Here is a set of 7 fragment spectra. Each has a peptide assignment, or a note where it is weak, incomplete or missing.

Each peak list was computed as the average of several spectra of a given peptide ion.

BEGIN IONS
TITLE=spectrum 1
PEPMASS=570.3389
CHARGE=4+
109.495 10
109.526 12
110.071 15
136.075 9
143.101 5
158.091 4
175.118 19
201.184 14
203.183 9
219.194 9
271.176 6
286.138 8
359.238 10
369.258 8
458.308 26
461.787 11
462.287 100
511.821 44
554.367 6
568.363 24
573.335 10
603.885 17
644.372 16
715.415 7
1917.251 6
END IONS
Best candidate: [iTRAQ8plex]-K[iTRAQ8plex]ADVIAAANTAADVALR (prob. 0.99)
Modifications: an iTRAQ 8-plex tag on the N-terminus and an iTRAQ 8-plex tag on K1; From protein: ERBB-3 BINDING PROTEIN 1 (EBP1, Q96327)
Fragment annotation: 175.118 y1; 359.238 y3; 458.308 y4; 573.335 y5; 644.372 y6; 715.415 y7; 369.258 b1²⁺; 462.287 b3²⁺; 511.821 b4²⁺; 568.363 b5²⁺; 603.885 b6²⁺; 158.091 y1-NH3; 271.176 y2-NH3; 286.138 int(ADV)

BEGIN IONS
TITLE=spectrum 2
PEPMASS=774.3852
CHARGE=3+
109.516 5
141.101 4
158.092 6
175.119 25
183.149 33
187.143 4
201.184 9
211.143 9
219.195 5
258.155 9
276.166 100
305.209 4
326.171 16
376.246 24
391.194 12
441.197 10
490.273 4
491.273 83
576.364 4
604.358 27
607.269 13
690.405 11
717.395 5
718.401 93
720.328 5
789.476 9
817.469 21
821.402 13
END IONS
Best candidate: [iTRAQ8plex]-ADLNVPLDDNQ[Deamidated]TITDDTR (prob. 0.60); or [iTRAQ8plex]-ADLNVPLDDN[Deamidated]QTITDDTR (prob. 0.35)
From protein: Phosphoglycerate kinase 1, chloroplastic (PGK1, Q9LD57)
Fragment annotation under the best match: 175.119 y1; 276.166 y2; 391.194 y3; 607.269 y5; 821.402 y7; 376.246 b1; 491.273 b2; 604.358 b3; 718.401 b4; 817.469 b5; 158.092 y1-NH3; 258.155 y2-H2O; 576.364 a3; 690.405 a4; 789.476 a5; 183.149 int(PL-CO); 211.143 int(PL); 326.171 int(PLD); 441.197 int(PLDD); 305.209 intact tag

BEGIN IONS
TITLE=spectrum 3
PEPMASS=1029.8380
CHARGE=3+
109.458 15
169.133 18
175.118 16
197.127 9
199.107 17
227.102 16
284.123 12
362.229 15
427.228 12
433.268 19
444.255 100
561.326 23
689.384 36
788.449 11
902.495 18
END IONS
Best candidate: [iTRAQ8plex]-GAQQVNLPVPEGC[Carbamidomethyl]TDPVAEN[Deamidated]FDPTAR (prob. 0.85); or other (prob. 0.15)
Modifications: an iTRAQ 8-plex tag on the N-terminus, carbamidomethylation on C13 and deamidation on N20; From protein: Ribulose bisphosphate carboxylase/oxygenase activase, chloroplastic (RCA, P10896)
Fragment annotation: 175.118 y1; 444.255 y4; 362.229 b1; 433.268 b2; 561.326 b3; 689.384 b4; 788.449 b5; 902.495 b6; 427.228 y4-NH3; 169.133 int(PV-CO); 197.127 int(PV); 199.107 int(PT); 227.102 int(PE); 284.123 int(PEG)

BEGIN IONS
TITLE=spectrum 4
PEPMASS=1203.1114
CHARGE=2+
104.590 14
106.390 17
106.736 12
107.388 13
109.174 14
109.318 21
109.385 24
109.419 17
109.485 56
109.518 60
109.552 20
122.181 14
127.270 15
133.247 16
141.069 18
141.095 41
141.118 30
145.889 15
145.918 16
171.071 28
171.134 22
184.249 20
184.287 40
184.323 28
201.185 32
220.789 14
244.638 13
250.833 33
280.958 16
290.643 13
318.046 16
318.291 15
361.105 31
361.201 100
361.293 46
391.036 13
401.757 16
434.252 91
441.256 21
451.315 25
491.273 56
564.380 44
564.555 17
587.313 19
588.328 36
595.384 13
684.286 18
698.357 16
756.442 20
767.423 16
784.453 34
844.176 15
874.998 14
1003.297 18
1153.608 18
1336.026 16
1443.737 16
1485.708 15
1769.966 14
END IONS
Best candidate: [iTRAQ8plex]-EGPPVFEQPEM[Oxidation]TYEK[iTRAQ8plex] (prob. 0.90)
Modifications: an iTRAQ 8-plex tag on the N-terminus, oxidation on M11 and an iTRAQ 8-plex tag on K15; From protein: Ribulose bisphosphate carboxylase/oxygenase activase, chloroplastic (RCA, P10896)
Fragment annotation: 451.315 y1; 434.252 b1; 491.273 b2; 588.328 b3; 1153.608 y7-CH4SO

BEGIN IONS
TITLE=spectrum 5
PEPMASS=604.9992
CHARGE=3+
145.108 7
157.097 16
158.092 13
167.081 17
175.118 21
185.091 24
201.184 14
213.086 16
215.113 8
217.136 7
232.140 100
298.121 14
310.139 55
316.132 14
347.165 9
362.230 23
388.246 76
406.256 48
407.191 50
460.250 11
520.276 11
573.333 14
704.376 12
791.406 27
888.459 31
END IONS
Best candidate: [iTRAQ8plex]-TPPPDLPSMLLDGR (prob. 0.99)
Modifications: an iTRAQ 8-plex tag on the N-terminus; From protein: ATP-dependent Clp protease proteolytic subunit-related protein 3, chloroplastic (CLPR3, Q8L770)
Fragment annotation: 175.118 y1; 232.140 y2; 347.165 y3; 460.250 y4; 573.333 y5; 704.376 y6; 791.406 y7; 888.459 y8; 406.256 b1; 158.092 y1-NH3; 215.113 y2-NH3; 157.097 int(PS-CO); 167.081 int(PS-H2O); 185.091 int(PS); 213.086 int(PD); 298.121 int(PSM-H2O); 310.139 int(PPD); 316.132 int(PSM); 407.191 int(PPPD); 520.276 int(PPPDL)

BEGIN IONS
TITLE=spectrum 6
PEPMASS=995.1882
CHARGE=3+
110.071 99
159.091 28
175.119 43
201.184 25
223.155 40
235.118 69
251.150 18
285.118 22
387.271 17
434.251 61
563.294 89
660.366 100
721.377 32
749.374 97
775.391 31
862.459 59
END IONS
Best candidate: [iTRAQ8plex]-EEWISNTVTAVMVPPHIDGSEIVR (prob. 0.90)
Modifications: an iTRAQ 8-plex tag on the N-terminus; From protein: Serine--glyoxylate aminotransferase (AGT1, Q56YA5)
Fragment annotation: 175.119 y1; 387.271 y3; 660.366 y6; 775.391 y7; 434.251 b1; 563.294 b2; 749.374 b3; 862.459 b4; 721.377 a3; 223.155 int(HI-CO); 235.118 int(PH); 251.150 int(HI); 110.071 imm. H; 159.091 imm. W

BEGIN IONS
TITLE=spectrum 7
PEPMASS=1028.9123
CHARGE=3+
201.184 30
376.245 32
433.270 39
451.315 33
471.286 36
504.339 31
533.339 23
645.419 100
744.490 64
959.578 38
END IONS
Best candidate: [iTRAQ8plex]-AGVLVGTGMGGLTVFSEGVQNLIEK[iTRAQ8plex] (prob. 0.90)
Modifications: an iTRAQ 8-plex tag on the N-terminus and an iTRAQ 8-plex tag on K25; From protein: 3-oxoacyl-[acyl-carrier-protein] synthase I, chloroplastic (KAS1, P52410)
Fragment annotation: 451.315 y1; 376.245 b1; 433.270 b2; 645.419 b4; 744.490 b5; 959.578 b8; 504.339 a3

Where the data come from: Source organism: Arabidopsis thaliana. The fragmentation method was HCD.